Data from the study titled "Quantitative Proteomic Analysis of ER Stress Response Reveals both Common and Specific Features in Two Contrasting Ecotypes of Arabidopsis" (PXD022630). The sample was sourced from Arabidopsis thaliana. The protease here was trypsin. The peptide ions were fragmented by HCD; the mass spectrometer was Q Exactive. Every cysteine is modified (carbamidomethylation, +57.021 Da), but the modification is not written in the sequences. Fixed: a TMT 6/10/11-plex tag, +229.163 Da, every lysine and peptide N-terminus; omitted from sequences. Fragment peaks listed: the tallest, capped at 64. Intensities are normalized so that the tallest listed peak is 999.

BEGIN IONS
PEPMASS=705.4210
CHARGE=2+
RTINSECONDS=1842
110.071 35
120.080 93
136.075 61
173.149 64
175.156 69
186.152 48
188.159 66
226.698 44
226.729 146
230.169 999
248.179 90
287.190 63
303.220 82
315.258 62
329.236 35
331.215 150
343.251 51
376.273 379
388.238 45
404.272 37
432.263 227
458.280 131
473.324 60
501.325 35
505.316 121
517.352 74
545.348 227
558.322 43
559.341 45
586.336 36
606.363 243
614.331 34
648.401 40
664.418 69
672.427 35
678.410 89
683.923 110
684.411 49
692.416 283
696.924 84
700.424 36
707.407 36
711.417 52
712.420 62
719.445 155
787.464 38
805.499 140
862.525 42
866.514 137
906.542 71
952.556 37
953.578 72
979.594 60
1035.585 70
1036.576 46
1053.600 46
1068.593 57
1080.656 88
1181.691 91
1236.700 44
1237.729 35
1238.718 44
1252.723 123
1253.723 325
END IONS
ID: IN[+0.9840]AGLSFTK
Estimated confidence: high, 99%
Mods: deamidation on N2
Molecular formula: C59[13C]8H110N12[15N]2O18
Calculated monoisotopic mass: 1408.8332 Da
Cleavages seen: 5 of 8
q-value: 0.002
Neutral mass: 1408.827 Da
Marked peaks: intact tag (230.169), y1 (376.273), y6-H2O++ (432.263), b2 (458.280), imm F (120.080), a1 (315.258), y4 (711.417), b1 (343.251), y7 (952.556), b4 (586.336), a3 (501.325)